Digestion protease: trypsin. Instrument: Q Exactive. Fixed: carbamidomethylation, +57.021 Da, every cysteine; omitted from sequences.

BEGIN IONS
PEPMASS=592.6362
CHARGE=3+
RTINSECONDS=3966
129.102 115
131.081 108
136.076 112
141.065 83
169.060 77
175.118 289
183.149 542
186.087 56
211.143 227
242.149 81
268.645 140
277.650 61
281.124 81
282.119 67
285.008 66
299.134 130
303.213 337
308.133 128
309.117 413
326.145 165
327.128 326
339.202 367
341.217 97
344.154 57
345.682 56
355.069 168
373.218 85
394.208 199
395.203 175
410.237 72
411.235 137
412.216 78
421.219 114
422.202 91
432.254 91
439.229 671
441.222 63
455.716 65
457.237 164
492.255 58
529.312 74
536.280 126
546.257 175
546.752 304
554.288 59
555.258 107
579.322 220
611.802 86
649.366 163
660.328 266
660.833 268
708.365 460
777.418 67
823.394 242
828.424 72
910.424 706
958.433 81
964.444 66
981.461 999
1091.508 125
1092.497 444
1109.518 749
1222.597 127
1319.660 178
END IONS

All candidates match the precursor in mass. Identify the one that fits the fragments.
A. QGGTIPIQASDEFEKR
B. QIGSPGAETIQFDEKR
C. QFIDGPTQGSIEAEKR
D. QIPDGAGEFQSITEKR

Select A (QGGTIPIQASDEFEKR).

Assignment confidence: very strong, 99%
Identified fragments: 175.12: y1, 303.21: y2, 432.25: y3, 579.32: y4, 708.37: y5, 823.39: y6, 910.42: y7, 455.72: y7^2, 981.46: y8, 1109.52: y9, 555.26: y9^2, 1222.60: y10, 611.80: y10^2, 1319.66: y11, 660.33: y11^2, 186.09: b2, 344.15: b4, 457.24: b5, 554.29: b6, 345.68: y5-H2O^2, 964.44: y8-NH3, 1091.51: y9-H2O, 1092.50: y9-NH3, 546.26: y9-H2O^2, 546.75: y9-NH3^2, 169.06: b2-NH3, 326.15: b4-H2O, 327.13: b4-NH3, 439.23: b5-H2O, 536.28: b6-H2O, 649.37: b7-H2O, 777.42: b8-H2O, 183.15: int. IP-CO, 211.14: int. IP, 242.15: int. IQ, 339.20: int. PIQ, 410.24: int. PIQA, 660.83: y11^2 iso1